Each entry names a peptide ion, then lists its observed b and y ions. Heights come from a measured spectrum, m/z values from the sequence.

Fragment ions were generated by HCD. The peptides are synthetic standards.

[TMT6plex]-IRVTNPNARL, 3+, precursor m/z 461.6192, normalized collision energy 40
250.181 39 b2++
285.672 13 y5++
343.254 26 b1
350.239 13 b4++
359.240 11 y3
407.261 100 b5++
455.787 21 b6++
473.283 27 y4
512.809 93 b7++
548.327 46 b8++
570.336 88 y5
684.379 17 y6
699.471 12 b4
785.426 17 y7
813.514 15 b5
884.495 8 y8

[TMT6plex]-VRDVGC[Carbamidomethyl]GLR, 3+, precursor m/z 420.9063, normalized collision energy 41
175.119 100 y1
243.174 14 b2++
253.131 2 y4++
288.203 8 y2
300.687 33 b3++
329.239 23 b1
345.224 29 y3
350.221 5 b4++
378.732 11 b5++
458.747 15 b6++
466.740 4 y8++
485.340 2 b2
487.258 16 b7++
505.255 18 y4
562.277 54 y5
600.367 3 b3
661.345 29 y6
756.457 2 b5
776.372 17 y7
973.509 3 b7

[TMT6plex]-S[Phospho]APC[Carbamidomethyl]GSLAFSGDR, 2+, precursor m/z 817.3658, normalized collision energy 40
175.119 100 y1
290.146 2 y2
347.167 6 y3
397.169 22 b1
434.199 12 y4
468.206 3 b2
581.268 9 y5
652.305 12 y6
765.389 5 y7
852.421 3 y8
909.442 11 y9
1069.473 6 y10
1166.526 18 y11
1237.563 6 y12

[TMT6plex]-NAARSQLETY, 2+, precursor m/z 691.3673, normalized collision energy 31
182.081 17 y1
283.129 26 y2
344.213 11 b1
365.214 6 b5++
415.250 12 b2
429.243 15 b6++
485.785 14 b7++
486.287 17 b3
550.307 100 b8++
600.830 62 b9++
642.388 6 b4
729.421 5 b5
857.479 5 b6
896.447 5 y7
967.484 15 y8
970.563 9 b7
1038.521 20 y9
1099.606 22 b8

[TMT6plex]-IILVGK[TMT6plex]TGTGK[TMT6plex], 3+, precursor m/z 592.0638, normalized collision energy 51
343.254 100 b1
376.276 11 y1
433.297 16 y2
456.338 64 b2
534.345 6 y3
553.850 2 y7++
569.422 31 b3
591.366 14 y4
603.385 2 y8++
668.491 6 b4
692.414 12 y5
725.512 3 b5
1106.693 1 y7

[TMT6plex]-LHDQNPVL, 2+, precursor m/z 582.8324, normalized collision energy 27
328.223 26 y3
362.203 3 b4++
419.224 80 b5++
442.266 3 y4
467.751 100 b6++
480.313 3 b2
517.285 55 b7++
595.340 4 b3
723.399 8 b4
837.442 37 b5

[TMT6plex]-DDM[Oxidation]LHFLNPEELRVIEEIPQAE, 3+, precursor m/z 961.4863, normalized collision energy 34
148.060 20 y1
219.098 16 y2
345.197 17 b1
347.156 11 y3
429.205 64 b5++
444.209 100 y4
460.224 41 b2
502.739 33 b6++
557.293 3 y5
559.281 14 b7++
607.260 14 b3
616.303 22 b8++
664.829 2 b9++
720.344 30 b4
793.872 3 b11++
857.402 14 b5
928.462 5 y8
977.998 3 b14++
1004.471 6 b6
1034.540 5 b15++
1099.062 11 b16++
1163.583 62 b17++
1212.117 2 y20++
1220.125 20 b18++
1231.598 6 b8
1296.716 3 y11
1425.758 2 y12
1651.854 6 y14
1765.897 2 y15

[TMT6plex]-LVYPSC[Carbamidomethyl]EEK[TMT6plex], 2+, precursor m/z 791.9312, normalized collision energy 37
343.254 100 b1
376.276 32 y1
442.323 94 b2
489.742 4 y6++
505.318 20 y2
571.273 1 y7++
605.386 44 b3
634.361 10 y3
789.471 3 b5
794.392 12 y4
881.424 14 y5
949.501 2 b6
978.476 78 y6
1078.544 3 b7
1141.540 28 y7
1207.587 3 b8
1240.608 13 y8

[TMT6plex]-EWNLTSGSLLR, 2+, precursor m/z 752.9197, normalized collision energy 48
175.119 100 y1
288.203 9 y2
359.213 90 b1
401.287 5 y3
488.319 4 y4
545.292 28 b2
632.373 11 y6
659.335 80 b3
733.420 8 y7
772.419 27 b4
846.504 7 y8
873.467 10 b5
960.547 10 y9
1017.520 7 b7
1104.552 5 b8
1146.627 7 y10

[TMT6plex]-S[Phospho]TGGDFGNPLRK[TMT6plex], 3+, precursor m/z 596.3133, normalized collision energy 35
371.760 6 y4++
376.276 20 y1
397.169 6 b1
428.782 1 y5++
457.293 1 y6++
530.827 100 y7++
612.259 1 b4
616.851 2 y9++
645.362 10 y10++
695.886 14 y11++
727.286 14 b5
742.514 2 y4
931.376 2 b7
1045.419 2 b8

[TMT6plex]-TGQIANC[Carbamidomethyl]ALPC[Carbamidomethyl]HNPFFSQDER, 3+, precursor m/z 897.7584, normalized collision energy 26
175.119 12 y1
304.162 62 y2
629.382 12 b4
638.789 12 y10++
700.419 25 b5
767.331 100 y12++
776.882 25 b12++
814.462 12 b6
823.873 12 y13++
833.903 62 b13++
1025.469 62 y8
1045.530 38 b8
1139.512 25 y9
1158.614 75 b9
1194.557 25 b19++
1533.654 38 y12